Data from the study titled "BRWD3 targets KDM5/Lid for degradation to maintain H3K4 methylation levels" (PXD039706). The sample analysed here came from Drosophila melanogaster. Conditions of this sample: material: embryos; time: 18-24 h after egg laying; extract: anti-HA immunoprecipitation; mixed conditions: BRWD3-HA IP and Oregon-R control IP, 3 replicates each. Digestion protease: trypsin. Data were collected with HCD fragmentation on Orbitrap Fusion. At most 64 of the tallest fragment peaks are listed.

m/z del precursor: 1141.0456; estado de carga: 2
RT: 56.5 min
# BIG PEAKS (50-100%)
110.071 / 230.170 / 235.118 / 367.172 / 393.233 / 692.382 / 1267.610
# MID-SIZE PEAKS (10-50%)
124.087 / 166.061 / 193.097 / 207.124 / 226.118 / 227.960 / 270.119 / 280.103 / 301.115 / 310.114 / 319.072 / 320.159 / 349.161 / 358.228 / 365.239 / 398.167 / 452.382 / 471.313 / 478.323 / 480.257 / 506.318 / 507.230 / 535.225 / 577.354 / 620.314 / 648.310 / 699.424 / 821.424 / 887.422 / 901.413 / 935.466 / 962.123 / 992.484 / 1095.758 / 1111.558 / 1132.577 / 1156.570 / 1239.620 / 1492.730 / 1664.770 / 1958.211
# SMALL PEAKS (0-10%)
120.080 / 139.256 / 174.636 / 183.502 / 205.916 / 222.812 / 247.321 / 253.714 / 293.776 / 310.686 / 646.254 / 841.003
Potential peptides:
1. (tmt)-YIADENGFQPQGDHLPHN [99%]
Modified residues: a TMT 6/10/11-plex tag on the N-terminus; Error: +0.2 ppm; Intensity explained: 68%; Bond coverage: 13 of 17; Species: Drosophila melanogaster; Observed mass: 2280.077 Da; Peptide ends: one end was not made by the enzyme
Fragment assignments: {"immonium H": 110.07, "immonium F": 120.08, "int. PH-CO": 207.12, "int. QP": 226.12, "tag ion": 230.17, "int. PH": 235.12, "y2": 270.12, "int. ENG": 301.12, "int. GDH": 310.11, "y3-H2O": 349.16, "a1": 365.24, "y3": 367.17, "b1": 393.23, "int. PQGD": 398.17, "a2": 478.32, "y4": 480.26, "b2": 506.32, "int. PQGDH": 535.23, "b3": 577.35, "int. PQGDHL": 648.31, "b4": 692.38, "b5": 821.42, "b14 2+": 901.41, "b6": 935.47, "b7": 992.48, "a9": 1239.62, "b9": 1267.61, "b11": 1492.73, "b13": 1664.77}